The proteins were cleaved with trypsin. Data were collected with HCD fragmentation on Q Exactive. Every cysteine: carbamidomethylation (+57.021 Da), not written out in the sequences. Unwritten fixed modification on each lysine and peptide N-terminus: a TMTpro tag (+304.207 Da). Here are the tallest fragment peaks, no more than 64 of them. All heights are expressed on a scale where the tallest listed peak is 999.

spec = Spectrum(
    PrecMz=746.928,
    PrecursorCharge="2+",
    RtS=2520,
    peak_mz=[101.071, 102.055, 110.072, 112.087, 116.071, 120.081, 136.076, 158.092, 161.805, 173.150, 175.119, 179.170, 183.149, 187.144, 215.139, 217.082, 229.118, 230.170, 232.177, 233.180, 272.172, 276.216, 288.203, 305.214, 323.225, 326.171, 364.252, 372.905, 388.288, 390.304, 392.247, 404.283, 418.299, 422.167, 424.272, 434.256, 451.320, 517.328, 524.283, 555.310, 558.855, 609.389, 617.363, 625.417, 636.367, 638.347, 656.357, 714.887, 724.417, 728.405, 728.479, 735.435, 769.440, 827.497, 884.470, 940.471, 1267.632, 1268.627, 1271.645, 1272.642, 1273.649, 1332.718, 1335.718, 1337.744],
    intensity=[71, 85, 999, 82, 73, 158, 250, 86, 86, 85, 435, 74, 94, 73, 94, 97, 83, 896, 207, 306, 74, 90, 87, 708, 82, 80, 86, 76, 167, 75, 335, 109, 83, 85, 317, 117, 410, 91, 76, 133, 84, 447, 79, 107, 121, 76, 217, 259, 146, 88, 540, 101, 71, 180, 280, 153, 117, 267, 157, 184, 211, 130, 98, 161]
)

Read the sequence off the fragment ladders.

The 2+ precursor at m/z 746.928 corresponds to a neutral mass of 1491.841 Da.

y ions, from the C-terminus, starting at water plus a proton (19.018):
y1 451.320: +432.302 = K(+304.21)
y3 609.389: +158.069 = tentatively A + S, or G + T, order unknown
y4 724.417: +115.028 = a mass that would fit D
Whole peptide (MH+) minus the last y ion: 768.43 = an unresolved gap

We read the b series from the N-terminus, starting from a proton (1.007):
b1 392.247: +391.240 = S with the terminal +304.21
b2 555.310: +163.063 = Y
b3 656.357: +101.047 = T
b4 769.440: +113.083 = L/I
b5 884.470: +115.030 = a mass that would fit D
Last b ion to MH+ minus water: 590.37 = an unresolved gap

Together the steps give SYTL<gap 115.030><gap 158.069>K, with each open stretch written as its mass. I and L are not distinguished.

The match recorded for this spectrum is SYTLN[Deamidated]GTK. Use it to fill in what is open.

N[Deamidated] weighs 115.027, for the gap of 115.030.
GT weighs 158.069, for the gap of 158.069.
Peptide mass: 1491.843 Da (calculated).

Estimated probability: 0.99
Explained peaks: 136.08 = immonium Y | 305.21 = cleaved tag | 364.25 = a1 | 392.25 = b1 | 451.32 = y1 | 555.31 = b2 | 609.39 = y3 | 638.35 = b3-H2O | 656.36 = b3 | 724.42 = y4 | 769.44 = b4 | 884.47 = b5